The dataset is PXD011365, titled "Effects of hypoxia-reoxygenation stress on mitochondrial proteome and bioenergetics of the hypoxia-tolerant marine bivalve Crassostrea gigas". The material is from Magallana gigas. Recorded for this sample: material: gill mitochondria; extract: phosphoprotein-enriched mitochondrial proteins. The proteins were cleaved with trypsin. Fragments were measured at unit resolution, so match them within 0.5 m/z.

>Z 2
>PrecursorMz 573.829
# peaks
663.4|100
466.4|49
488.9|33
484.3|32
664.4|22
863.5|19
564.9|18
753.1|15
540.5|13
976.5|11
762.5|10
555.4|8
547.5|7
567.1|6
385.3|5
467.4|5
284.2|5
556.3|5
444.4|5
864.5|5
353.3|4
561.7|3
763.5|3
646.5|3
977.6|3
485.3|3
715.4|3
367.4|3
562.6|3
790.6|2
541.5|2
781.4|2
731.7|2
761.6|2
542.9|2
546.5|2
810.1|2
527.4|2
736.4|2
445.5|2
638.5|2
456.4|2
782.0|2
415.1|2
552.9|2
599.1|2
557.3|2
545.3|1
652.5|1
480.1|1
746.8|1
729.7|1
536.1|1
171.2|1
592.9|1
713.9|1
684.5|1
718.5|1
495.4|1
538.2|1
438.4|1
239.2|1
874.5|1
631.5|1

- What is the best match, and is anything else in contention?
  AVITVPASFNK
Posterior probability: 99%
Other candidates: none

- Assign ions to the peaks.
  m/z 284.2: b(3)
m/z 367.4: b(4)-H2O
m/z 385.3: b(4)
m/z 466.4: b(5)-H2O
m/z 484.3: b(5)
m/z 485.3: b(5) isotope
m/z 488.9: y(9)^2
m/z 564.9: precursor-H2O^2
m/z 663.4: y(6)
m/z 664.4: y(6) isotope
m/z 762.5: y(7)
m/z 763.5: y(7) isotope
m/z 863.5: y(8)
m/z 864.5: y(8) isotope
m/z 976.5: y(9)
m/z 977.6: y(9) isotope

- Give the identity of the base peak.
  The ion observed at m/z 663.4 is y(6). It represents the last 6 residues (PASFNK), charge 1+.

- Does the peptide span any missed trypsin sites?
  Missed sites: 0.